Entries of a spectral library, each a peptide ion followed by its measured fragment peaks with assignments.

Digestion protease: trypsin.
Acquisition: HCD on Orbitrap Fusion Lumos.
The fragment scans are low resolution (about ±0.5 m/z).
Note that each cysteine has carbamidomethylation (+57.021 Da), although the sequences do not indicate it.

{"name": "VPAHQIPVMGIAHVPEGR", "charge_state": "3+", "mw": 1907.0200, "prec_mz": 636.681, "data": [[169.11, 7.9, "a2"], [232.19, 9.5, "y2"], [260.19, 44.4], [261.12, 7.2], [400.26, 13.4], [412.92, 20.0], [416.31, 10.2], [421.90, 8.9, "b8(2+) or y12(3+)"], [430.31, 10.8], [441.43, 35.7], [450.33, 10.9], [458.27, 28.9, "y4"], [459.25, 7.5, "y4 isotope"], [465.78, 9.8], [516.00, 7.3, "b10(2+)"], [529.35, 8.5], [531.45, 9.5], [533.49, 8.1], [534.40, 6.9], [547.60, 16.2], [548.36, 9.2], [557.38, 15.4, "y5"], [575.42, 15.2], [579.81, 12.1], [597.02, 29.2], [597.94, 11.0], [604.00, 19.2, "y17(3+)"], [618.48, 11.3], [619.44, 9.2], [627.73, 24.2], [628.46, 40.6, "b6-H2O"], [629.45, 7.6], [632.07, 16.1, "y12(2+)"], [646.45, 10.1, "b6"], [694.38, 19.0, "y6"], [695.41, 7.9, "y6 isotope"], [741.46, 17.8], [742.44, 7.7], [765.45, 13.7, "y7"], [768.46, 7.1], [831.49, 7.6], [842.52, 16.8, "b8"], [843.48, 8.4, "b8 isotope"], [872.55, 9.2], [882.47, 8.6], [899.51, 88.1], [900.51, 49.2], [901.50, 13.8], [935.56, 7.2, "y9"], [947.53, 6.9], [984.61, 40.6], [985.58, 26.9], [986.58, 6.9], [1012.62, 100.0, "b10-H2O"], [1013.56, 63.7, "b10-H2O isotope"], [1014.53, 21.7], [1030.61, 9.8, "b10"], [1097.67, 20.6], [1098.65, 14.2], [1125.68, 38.8, "b11-H2O"], [1126.64, 29.8, "b11-H2O isotope"], [1127.69, 11.5], [1214.66, 9.5, "b12"], [1262.69, 10.0, "y12"]]}
Probability: 0.99

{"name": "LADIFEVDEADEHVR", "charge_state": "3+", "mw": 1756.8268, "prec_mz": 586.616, "data": [[157.12, 32.6, "a2 or y1-H2O"], [175.12, 13.5, "y1"], [183.20, 11.7], [185.14, 29.2, "b2"], [187.15, 8.9], [201.12, 33.8], [215.15, 10.4], [229.15, 18.6], [233.16, 8.3], [243.19, 10.7], [249.13, 24.4], [261.19, 11.8], [274.18, 13.2, "y2"], [277.14, 39.6], [278.09, 8.8], [300.20, 57.8, "b3"], [301.25, 9.0], [326.21, 13.2], [327.25, 8.4], [376.24, 15.8], [385.31, 15.0, "a4"], [390.25, 9.7], [411.31, 15.6, "y3"], [419.28, 10.2, "y7-H2O(2+)"], [456.25, 8.6], [485.88, 19.6, "y8(2+)"], [505.31, 13.8], [535.45, 29.2, "y9(2+)"], [540.38, 26.3, "y4"], [541.36, 9.2, "y4 isotope"], [568.37, 11.9], [569.37, 19.2], [576.38, 9.6], [577.63, 10.5], [590.97, 22.9, "y10-H2O(2+)"], [598.44, 19.3], [599.58, 15.6], [600.47, 9.6], [655.42, 32.0, "y5"], [656.45, 10.1, "y5 isotope"], [673.55, 49.2, "y11(2+)"], [674.47, 10.5], [726.43, 39.8, "y6"], [727.49, 19.1, "y6 isotope"], [750.36, 11.5], [787.65, 16.4, "y13(2+)"], [798.53, 19.3], [799.53, 8.4], [823.10, 9.1, "y14(2+)"], [838.46, 8.9, "y7-NH3"], [855.47, 37.5, "y7"], [856.44, 17.1, "y7 isotope"], [897.55, 8.9], [963.47, 8.7], [970.46, 100.0, "y8"], [971.46, 50.3, "y8 isotope"], [972.49, 12.9], [1069.56, 68.4, "y9"], [1070.53, 39.5, "y9 isotope"], [1071.54, 9.7], [1198.58, 37.2, "y10"], [1199.56, 22.6, "y10 isotope"], [1345.65, 17.9, "y11"], [1346.62, 12.4, "y11 isotope"]]}
Probability: 0.99